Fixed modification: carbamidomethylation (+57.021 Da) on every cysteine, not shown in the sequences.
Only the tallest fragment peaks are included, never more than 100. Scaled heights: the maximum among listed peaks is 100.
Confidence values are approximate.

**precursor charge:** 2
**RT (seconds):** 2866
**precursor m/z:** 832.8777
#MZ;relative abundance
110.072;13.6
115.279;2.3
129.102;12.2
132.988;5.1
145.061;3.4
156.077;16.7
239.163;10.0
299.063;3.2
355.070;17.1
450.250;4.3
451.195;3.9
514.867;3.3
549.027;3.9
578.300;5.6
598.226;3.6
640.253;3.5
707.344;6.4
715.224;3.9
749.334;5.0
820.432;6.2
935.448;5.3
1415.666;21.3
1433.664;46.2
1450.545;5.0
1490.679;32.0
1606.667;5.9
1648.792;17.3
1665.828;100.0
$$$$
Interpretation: SSGPGTNEDLEQRQF (confidence 0.99)
PTMs: none
Molecular formula: C68H105N21O28
Calculated monoisotopic mass: 1663.7438 Da
Matched intensity: 35%
Bonds covered: 7 of 14
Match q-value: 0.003
Observed mass: 1663.741 Da
Assignments:
450.250  y3
578.300  y4
707.344  y5
820.432  y6
935.448  y7
1415.666  y12-H2O
1433.664  y12
1490.679  y13

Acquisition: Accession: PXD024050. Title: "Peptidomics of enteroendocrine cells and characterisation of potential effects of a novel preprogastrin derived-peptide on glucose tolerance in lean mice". The sample was obtained from Mus musculus. Protease: none. The instrument in this experiment was Q Exactive.